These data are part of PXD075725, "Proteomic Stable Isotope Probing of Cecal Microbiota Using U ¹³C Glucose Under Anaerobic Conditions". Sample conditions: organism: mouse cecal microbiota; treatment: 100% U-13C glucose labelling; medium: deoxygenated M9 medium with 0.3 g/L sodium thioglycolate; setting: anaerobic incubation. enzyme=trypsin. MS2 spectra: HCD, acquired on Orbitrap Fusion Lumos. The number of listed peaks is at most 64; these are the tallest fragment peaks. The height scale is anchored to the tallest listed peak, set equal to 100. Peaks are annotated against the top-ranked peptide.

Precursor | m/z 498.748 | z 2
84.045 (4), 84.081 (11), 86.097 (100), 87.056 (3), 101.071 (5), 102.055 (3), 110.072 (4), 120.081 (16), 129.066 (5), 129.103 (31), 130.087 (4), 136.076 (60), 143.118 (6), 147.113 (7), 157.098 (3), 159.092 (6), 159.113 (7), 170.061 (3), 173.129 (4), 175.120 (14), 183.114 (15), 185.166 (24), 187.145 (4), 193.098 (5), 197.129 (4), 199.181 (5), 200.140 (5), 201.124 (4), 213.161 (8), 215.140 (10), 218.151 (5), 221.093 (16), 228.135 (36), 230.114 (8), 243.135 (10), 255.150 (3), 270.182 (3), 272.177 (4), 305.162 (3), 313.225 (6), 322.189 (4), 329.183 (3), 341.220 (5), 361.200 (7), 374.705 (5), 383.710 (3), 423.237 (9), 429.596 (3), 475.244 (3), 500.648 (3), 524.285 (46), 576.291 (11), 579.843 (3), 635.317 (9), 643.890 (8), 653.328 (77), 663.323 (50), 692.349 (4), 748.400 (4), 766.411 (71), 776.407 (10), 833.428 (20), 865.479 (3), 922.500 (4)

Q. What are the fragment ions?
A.
- 175.120: y1
- 361.200: y2
- 475.244: y3
- 576.291: y4
- 663.323: y5
- 776.407: y6
- 833.428: y7
- 221.093: b2
- 193.098: a2
- 86.097: imm L/I
- 87.056: imm N
- 136.076: imm Y
- 159.092: imm W

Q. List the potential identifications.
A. {"YGISTNWR": "99%"}
Another precursor seems to contribute: AGVLETTFR (2+, m/z 497.27): b2 129.066, b3 228.135, y2 322.189, b4 341.220, y3 423.237, y4 524.285, y5 653.328, y6 766.411, y7 865.479, y8 922.500